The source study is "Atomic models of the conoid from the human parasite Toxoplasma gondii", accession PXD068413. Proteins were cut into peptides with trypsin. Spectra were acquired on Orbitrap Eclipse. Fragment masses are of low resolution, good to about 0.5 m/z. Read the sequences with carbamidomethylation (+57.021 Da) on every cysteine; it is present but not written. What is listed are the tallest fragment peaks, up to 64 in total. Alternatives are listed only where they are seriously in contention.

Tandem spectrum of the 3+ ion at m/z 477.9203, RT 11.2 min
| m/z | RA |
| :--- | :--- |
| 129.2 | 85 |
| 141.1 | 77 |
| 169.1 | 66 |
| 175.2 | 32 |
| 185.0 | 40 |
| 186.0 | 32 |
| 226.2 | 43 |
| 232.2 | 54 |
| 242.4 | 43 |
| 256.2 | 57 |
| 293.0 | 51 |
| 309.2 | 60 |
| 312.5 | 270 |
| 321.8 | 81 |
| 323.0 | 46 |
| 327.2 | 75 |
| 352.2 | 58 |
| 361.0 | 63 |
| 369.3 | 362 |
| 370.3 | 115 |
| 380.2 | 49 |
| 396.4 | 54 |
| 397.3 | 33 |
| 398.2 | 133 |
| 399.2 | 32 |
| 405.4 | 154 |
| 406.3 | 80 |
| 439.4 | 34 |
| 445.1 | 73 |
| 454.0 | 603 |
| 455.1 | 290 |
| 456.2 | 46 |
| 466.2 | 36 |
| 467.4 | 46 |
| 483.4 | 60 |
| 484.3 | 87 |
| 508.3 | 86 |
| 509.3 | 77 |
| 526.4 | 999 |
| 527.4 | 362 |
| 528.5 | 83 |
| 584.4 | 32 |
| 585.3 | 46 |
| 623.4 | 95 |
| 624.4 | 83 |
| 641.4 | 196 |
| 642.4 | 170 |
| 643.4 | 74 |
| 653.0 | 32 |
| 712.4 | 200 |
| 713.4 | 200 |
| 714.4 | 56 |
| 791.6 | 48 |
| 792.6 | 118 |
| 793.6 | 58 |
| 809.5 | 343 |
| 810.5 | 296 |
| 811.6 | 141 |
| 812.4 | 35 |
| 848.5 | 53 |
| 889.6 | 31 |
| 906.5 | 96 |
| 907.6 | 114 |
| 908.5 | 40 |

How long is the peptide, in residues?
Number of residues: 15.

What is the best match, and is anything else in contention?
KPASAAPPAGTNHGR
Assignment confidence: 99%

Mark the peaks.
526.4 is b6; 454.0 is y9 2+; 527.4 is b6 13C; 369.3 is y3; 809.5 is y8; 312.5 is b7 2+; 712.4 is y7; 641.4 is y6; 405.4 is y8 2+; 370.3 is y3 13C; 906.5 is y9; 623.4 is b7 or y6-H2O; 508.3 is b6-H2O; 361.0 is b8 2+; 483.4 is y4; 232.2 is y2; 848.5 is b10; 791.6 is b9; 226.2 is b2; 584.4 is y5; 175.2 is y1

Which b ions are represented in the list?
b2, b6, b7, b8, b9 and b10.

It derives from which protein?
ATP synthase subunit beta (ATPB, A0A125YYY5), residues 69 to 83.

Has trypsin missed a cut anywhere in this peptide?
No.

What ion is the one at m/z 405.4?
m/z 405.4: y8 2+, the last 8 residues (PAGTNHGR), charge 2+.